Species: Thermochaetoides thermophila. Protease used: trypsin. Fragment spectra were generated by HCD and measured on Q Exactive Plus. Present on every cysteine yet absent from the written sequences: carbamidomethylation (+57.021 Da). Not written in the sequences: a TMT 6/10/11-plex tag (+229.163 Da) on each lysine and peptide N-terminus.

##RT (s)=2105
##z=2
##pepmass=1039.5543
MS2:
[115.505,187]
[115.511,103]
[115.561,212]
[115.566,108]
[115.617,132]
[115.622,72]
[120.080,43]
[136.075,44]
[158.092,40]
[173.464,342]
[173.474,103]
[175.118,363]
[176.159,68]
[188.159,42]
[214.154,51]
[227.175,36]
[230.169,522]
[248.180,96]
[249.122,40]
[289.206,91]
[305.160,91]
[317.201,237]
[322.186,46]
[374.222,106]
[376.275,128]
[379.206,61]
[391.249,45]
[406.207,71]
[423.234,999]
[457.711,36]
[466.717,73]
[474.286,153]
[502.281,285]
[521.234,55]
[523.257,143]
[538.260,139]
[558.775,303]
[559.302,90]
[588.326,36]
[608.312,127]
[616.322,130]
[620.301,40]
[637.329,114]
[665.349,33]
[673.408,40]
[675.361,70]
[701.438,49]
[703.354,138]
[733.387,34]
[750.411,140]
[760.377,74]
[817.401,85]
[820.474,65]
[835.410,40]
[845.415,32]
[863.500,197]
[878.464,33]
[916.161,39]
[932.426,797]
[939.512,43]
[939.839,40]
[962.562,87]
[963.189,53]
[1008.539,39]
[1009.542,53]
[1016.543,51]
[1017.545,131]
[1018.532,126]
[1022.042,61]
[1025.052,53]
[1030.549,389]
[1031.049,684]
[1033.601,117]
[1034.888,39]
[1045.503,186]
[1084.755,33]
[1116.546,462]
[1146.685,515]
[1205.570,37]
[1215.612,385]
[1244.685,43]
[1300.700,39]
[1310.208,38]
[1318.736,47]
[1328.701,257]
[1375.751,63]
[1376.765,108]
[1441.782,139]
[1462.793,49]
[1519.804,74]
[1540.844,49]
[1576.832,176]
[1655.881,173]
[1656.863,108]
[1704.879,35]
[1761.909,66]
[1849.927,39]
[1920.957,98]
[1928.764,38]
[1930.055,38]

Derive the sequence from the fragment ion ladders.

Taking the precursor at m/z 1039.5543 with its charge of 2+, we get a neutral mass of 2077.094 Da.

Starting from water plus a proton (19.018), the y series reads from the C-terminus:
y1 175.118: +156.100 = R
y2 322.186: +147.068 = F
y3 423.234: +101.048 = T
y4 538.260: +115.026 = D
y5 637.329: +99.069 = V
y6 750.411: +113.082 = L/I
y7 863.500: +113.089 = L/I
y8 962.562: +99.062 = V
y9 1033.601: +71.039 = A
y10 1146.685: +113.084 = L/I
y12 1318.736: +172.051 = a gap that fits D + G (order open)
y13 1375.751: +57.015 = G
y14 1462.793: +87.042 = S
y15 1519.804: +57.011 = G
y16 1576.832: +57.028 = G
y17 1704.879: +128.047 = Q
y18 1761.909: +57.030 = G
Mass difference, last y ion to MH+: 316.19 = S with the terminal +229.16

b series, read from the N-terminus, beginning at a proton (1.007):
b1 317.201: +316.194 = S with the terminal +229.16
b2 374.222: +57.021 = G
b3 502.281: +128.059 = Q
b4 559.302: +57.021 = G
b5 616.322: +57.020 = G
b6 703.354: +87.032 = S
b7 760.377: +57.023 = G
b8 817.401: +57.024 = G
b9 932.426: +115.025 = D
b10 1045.503: +113.077 = L/I
b11 1116.546: +71.043 = A
b12 1215.612: +99.066 = V
b13 1328.701: +113.089 = L/I
b14 1441.782: +113.081 = L/I
b15 1540.844: +99.062 = V
b16 1655.881: +115.037 = D
Delta (MH+ - H2O - last b): 404.21 = an unresolved gap

Match: SGQGGSGGDLAVLLVDTFR, calculated mass 2077.101 Da. Note that the steps do not separate L from I.

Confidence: confident
Fragment assignments: 175.118 = y1 | 322.186 = y2 | 423.234 = y3 | 538.260 = y4 | 637.329 = y5 | 750.411 = y6 | 863.500 = y7 | 962.562 = y8 | 1033.601 = y9 | 1146.685 = y10 | 1318.736 = y12 | 1375.751 = y13 | 1462.793 = y14 | 1519.804 = y15 | 1576.832 = y16 | 1704.879 = y17 | 1761.909 = y18 | 317.201 = b1 | 374.222 = b2 | 502.281 = b3 | 559.302 = b4 | 616.322 = b5 | 703.354 = b6 | 760.377 = b7 | 817.401 = b8 | 932.426 = b9 | 1045.503 = b10 | 1116.546 = b11 | 1215.612 = b12 | 1328.701 = b13 | 1441.782 = b14 | 1540.844 = b15 | 1655.881 = b16 | 158.092 = y1-17 | 305.160 = y2-17 | 406.207 = y3-17 | 521.234 = y4-17 | 620.301 = y5-17 | 733.387 = y6-17 | 1244.685 = y11-17 | 289.206 = a1 | 474.286 = a3 | 588.326 = a5 | 675.361 = a6 | 1300.700 = a13 | 1030.549 = p-18(2+) | 1031.049 = p-17(2+) | 227.175 = internal LL | 249.122 = internal TF | 120.080 = imm. F | 230.169 = whole tag